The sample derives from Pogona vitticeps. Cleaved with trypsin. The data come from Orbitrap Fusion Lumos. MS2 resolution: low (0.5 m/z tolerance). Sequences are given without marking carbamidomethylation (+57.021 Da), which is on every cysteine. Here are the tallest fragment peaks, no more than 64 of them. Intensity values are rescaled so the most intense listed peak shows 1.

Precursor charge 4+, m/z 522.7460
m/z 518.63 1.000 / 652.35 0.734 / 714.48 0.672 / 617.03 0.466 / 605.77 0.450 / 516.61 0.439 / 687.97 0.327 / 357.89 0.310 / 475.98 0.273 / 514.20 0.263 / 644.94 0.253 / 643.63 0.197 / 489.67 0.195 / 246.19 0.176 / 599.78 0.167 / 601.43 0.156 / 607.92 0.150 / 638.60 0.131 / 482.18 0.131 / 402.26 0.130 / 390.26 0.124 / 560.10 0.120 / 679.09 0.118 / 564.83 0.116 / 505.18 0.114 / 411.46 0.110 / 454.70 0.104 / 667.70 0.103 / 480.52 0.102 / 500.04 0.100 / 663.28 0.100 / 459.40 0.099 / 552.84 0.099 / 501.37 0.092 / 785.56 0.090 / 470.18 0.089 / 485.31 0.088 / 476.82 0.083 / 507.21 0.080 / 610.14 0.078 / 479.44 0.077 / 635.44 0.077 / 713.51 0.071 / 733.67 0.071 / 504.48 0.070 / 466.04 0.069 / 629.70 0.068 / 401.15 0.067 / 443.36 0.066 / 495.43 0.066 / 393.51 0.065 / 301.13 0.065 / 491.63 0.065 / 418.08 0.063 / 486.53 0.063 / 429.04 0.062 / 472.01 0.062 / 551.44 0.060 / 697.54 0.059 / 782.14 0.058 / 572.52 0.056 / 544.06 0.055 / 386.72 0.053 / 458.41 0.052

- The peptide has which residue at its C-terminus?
  R, that is, arginine.

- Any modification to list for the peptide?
  No, nothing to report.

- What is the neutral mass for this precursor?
  Applying (m/z − 1.00728) × 4 yields 2086.955 Da.

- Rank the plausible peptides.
  CIHDHHCGSQAAPVKQSR, 99%

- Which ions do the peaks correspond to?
  b11(2+) 652.35
y6 714.48
b10(2+) 617.03
y16(3+) 605.77
b12(2+) 687.97
y6(2+) or y10(3+) 357.89
y12(2+) 644.94
a2 246.19
b10-18(2+) 607.92
y3 390.26
y11(2+) 564.83
b5 663.28
b9(2+) 552.84
y7 785.56
y13(2+) 713.51

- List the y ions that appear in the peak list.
  y3, y6, y7, y11, y12, y13 and y16.

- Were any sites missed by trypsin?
  The number of missed sites is 1: after K15.

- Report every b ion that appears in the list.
  b5, b9, b10, b11 and b12.

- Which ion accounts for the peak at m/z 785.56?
  m/z 785.56, ion y7, the last 7 residues (APVKQSR), charge 1+.